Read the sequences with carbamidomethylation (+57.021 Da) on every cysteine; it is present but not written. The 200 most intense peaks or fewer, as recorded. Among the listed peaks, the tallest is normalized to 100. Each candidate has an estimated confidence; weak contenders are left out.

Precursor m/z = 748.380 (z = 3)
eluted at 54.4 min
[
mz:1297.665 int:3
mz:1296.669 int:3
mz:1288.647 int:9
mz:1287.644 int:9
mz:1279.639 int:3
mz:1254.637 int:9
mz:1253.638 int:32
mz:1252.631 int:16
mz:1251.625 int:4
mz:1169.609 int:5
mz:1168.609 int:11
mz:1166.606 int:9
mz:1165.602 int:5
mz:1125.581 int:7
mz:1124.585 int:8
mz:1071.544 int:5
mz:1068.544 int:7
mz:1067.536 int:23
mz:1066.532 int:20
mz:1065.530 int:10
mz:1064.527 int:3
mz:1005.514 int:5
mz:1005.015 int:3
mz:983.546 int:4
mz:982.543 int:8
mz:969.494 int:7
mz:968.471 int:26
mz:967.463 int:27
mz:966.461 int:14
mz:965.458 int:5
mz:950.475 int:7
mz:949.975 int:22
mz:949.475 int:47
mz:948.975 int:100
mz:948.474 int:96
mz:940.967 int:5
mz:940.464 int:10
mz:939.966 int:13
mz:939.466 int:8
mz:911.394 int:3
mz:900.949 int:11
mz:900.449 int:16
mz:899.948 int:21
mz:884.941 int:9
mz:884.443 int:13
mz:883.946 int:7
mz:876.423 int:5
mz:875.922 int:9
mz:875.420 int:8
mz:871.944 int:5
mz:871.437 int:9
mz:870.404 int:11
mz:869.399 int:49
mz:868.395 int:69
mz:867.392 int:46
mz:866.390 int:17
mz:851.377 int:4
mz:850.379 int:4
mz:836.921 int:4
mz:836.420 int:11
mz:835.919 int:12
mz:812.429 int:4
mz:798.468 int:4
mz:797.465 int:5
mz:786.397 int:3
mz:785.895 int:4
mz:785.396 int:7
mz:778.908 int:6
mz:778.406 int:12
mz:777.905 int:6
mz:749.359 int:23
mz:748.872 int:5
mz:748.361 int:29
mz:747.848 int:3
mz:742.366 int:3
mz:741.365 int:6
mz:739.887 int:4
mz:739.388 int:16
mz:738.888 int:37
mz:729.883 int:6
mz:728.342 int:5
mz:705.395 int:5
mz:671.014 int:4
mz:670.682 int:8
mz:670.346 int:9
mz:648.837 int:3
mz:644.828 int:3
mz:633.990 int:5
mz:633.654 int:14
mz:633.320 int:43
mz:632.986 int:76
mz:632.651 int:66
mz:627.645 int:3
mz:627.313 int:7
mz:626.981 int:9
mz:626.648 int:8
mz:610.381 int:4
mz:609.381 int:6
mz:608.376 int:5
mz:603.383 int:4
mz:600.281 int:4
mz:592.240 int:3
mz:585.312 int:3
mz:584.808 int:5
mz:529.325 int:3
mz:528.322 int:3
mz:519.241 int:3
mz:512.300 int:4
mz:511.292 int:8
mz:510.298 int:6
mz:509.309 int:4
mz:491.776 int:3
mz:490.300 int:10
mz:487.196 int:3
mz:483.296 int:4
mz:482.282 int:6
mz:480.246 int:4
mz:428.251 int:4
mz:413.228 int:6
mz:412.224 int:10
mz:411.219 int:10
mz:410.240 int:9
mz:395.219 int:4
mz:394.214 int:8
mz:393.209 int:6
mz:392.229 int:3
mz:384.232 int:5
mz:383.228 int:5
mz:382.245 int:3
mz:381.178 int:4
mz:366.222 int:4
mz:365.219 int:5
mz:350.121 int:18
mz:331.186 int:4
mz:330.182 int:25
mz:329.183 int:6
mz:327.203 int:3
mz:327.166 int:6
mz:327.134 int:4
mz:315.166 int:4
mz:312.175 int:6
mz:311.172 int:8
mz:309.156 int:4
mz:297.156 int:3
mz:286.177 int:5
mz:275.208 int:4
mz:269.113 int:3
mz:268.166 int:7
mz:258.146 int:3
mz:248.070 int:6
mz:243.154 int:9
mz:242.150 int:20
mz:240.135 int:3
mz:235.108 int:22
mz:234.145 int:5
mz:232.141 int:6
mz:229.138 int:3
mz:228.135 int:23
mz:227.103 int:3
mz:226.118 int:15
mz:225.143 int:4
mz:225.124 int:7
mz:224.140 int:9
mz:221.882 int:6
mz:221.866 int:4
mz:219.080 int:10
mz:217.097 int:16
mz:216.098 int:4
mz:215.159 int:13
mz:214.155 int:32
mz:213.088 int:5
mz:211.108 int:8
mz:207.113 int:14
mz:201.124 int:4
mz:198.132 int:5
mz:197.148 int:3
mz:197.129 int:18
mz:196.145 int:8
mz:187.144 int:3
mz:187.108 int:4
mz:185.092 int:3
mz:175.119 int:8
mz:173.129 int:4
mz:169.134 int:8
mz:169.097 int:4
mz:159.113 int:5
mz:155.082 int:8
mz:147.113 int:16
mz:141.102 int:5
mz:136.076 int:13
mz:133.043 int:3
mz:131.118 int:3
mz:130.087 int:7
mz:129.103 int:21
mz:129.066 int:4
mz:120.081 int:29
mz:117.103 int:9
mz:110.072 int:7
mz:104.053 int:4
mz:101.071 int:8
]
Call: FSLPGATCLQGEGQGHLSQKK (99%)
Modified residues: only the fixed ones
Intensity explained: 43%
Bond coverage: 14 of 20
From protein: Gasdermin-D (GSDMD, P57764)
Residues: 184-204
Observed mass: 2242.118 Da
Residues whose order the peaks leave open: F1-S2, C8-L9, G11-E12, G13-Q14, G15-H16, S18-Q19
Labelled peaks:
147.11 y1
275.21 y2
490.30 y4
603.38 y5
797.47 y7
982.54 y9
491.78 y9++
1168.61 y11
584.81 y11++
1296.67 y12
648.84 y12++
785.40 y14++
835.92 y15++
871.44 y16++
899.95 y17++
948.47 y18++
632.65 y18+++
1005.02 y19++
670.35 y19+++
235.11 b2
129.10 y1-H2O
130.09 y1-NH3
1279.64 y12-NH3
939.47 y18-H2O++
939.97 y18-NH3++
217.10 b2-H2O
330.18 b3-H2O
207.11 a2
226.12 PGA internal
268.17 LPG internal
311.17 LSQ-H2O internal
327.17 PGAT internal
329.18 LSQ internal
487.20 PGATC internal
600.28 PGATCL internal
101.07 immonium Q
110.07 immonium H
120.08 immonium F
133.04 immonium C(cam)
331.19 b3-H2O 13C
585.31 y11++ 13C
632.99 y18+++ 13C
633.32 y18+++ 13C2
633.65 y18+++ 13C3
670.68 y19+++ 13C
671.01 y19+++ 13C2
785.90 y14++ 13C
786.40 y14++ 13C2
798.47 y7 13C
836.42 y15++ 13C
836.92 y15++ 13C2
871.94 y16++ 13C
900.45 y17++ 13C
900.95 y17++ 13C2
940.46 y18-NH3++ 13C
940.97 y18-NH3++ 13C2
948.98 y18++ 13C
949.48 y18++ 13C2
949.98 y18++ 13C3
983.55 y9 13C
1005.51 y19++ 13C
1169.61 y11 13C
1297.67 y12 13C

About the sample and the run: Organism: Homo sapiens. Conditions of this sample: material: bladder tissue; method: LC-MS/MS, Q Exactive HF. Digested with trypsin. Fragmentation was carried out by HCD.